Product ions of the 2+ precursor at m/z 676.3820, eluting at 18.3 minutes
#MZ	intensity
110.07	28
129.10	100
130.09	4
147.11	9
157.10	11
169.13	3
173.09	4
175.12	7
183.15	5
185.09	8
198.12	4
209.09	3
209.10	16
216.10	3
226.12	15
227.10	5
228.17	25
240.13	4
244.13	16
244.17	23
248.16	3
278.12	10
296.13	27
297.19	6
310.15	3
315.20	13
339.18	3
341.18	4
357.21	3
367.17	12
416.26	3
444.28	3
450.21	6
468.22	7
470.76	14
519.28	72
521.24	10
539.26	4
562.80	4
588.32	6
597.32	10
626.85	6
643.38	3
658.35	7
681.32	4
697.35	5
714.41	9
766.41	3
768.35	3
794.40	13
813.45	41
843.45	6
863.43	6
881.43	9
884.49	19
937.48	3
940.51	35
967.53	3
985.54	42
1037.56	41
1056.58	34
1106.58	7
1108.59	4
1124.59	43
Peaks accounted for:
m/z 147.11: y1+
m/z 244.17: y2+
m/z 643.38: y6+
m/z 714.41: y7+
m/z 843.45: y8+
m/z 940.51: y9+
m/z 470.76: y9++
m/z 1037.56: y10+
m/z 519.28: y10++
m/z 1124.59: y11+
m/z 562.80: y11++
m/z 626.85: y12++
m/z 228.17: b2+
m/z 315.20: b3+
m/z 766.41: b8+
m/z 1108.59: b11+
m/z 129.10: y1-H2O+
m/z 130.09: y1-NH3+
m/z 1106.58: y11-H2O+
m/z 297.19: b3-H2O+
Putative peptide: VKSPPEAGTQLPK
Estimated confidence: 99%
Elemental formula: C60H102N16O19; Monoisotopic mass: 1350.7507 Da; Error: -0.9 ppm; Explained intensity: 49%; Backbone bonds with an ion: 10 of 12; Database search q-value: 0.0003; Organism: Homo sapiens; Neutral mass: 1350.749 Da

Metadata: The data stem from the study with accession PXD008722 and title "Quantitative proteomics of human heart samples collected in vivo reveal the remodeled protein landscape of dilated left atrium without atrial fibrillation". The sample under study is from Homo sapiens. Conditions of this sample: material: right atrium biopsy; clinical group: mitral valve regurgitation; fraction: 12. Cleavage enzyme: trypsin. Mass spectrometer: Q Exactive. Fragmentation method: HCD.